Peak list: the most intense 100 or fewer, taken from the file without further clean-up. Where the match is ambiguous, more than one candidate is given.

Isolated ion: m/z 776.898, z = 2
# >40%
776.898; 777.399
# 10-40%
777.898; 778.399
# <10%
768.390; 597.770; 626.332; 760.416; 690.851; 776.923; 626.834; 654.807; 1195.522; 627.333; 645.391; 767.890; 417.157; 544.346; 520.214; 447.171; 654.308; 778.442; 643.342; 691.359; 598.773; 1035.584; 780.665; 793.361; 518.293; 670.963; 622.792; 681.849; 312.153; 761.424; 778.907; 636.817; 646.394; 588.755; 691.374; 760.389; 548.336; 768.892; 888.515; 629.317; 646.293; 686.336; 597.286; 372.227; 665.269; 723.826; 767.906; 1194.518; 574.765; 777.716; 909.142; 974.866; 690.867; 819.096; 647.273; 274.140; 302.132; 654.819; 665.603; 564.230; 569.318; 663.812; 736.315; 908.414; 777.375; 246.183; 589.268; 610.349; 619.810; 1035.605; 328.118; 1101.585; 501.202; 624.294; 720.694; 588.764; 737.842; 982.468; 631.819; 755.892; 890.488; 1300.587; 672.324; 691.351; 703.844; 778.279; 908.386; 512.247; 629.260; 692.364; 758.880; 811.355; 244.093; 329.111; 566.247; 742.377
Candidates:
#1 ATEDTFKDTANLVK	99%
Elemental formula: C67H109N17O25
Calculated mass: 1551.7781 Da
Matched intensity: 79%
Cleavages seen: 11 of 13
Source protein: Low-density lipoprotein receptor-related protein 2 (Lrp2, A2ARV4)
Protein positions: 4642-4655
Stretches of unproven order: A1-T2, A10-N11
Labelled peaks: 776.898 -> precursor++, 777.399 -> precursor++ isotope, 777.898 -> precursor++ 2nd isotope, 778.399 -> precursor++ 3rd isotope, 768.390 -> precursor-NH3++, 597.770 -> b11++, 626.332 -> y11++, 760.416 -> y7, 690.851 -> y12++, 626.834 -> y11++ isotope, 627.333 -> y11++ 2nd isotope, 645.391 -> y6, 767.890 -> precursor-H2O++, 417.157 -> b4, 544.346 -> y5, 447.171 -> int TEDT, 654.308 -> b12++, 691.359 -> y12++ isotope, 1035.584 -> y9, 793.361 -> b7, 518.293 -> y9++, 681.849 -> y12-H2O++, 761.424 -> y7 isotope, 646.394 -> y6 isotope, 768.892 -> precursor-NH3++ isotope, 888.515 -> y8, 665.269 -> b6, 1194.518 -> b11, 647.273 -> b6-H2O, 274.140 -> a3, 302.132 -> b3, 246.183 -> y2, 589.268 -> b11-H2O++ isotope, 588.764 -> b11-H2O++, 691.351 -> y12++ isotope, 703.844 -> b13++, 908.386 -> b8

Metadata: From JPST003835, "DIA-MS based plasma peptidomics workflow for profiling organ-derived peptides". Sample: Mus musculus. The peptides under study were measured in the absence of a protease digestion step. What were the spectra measured on? timsTOF HT.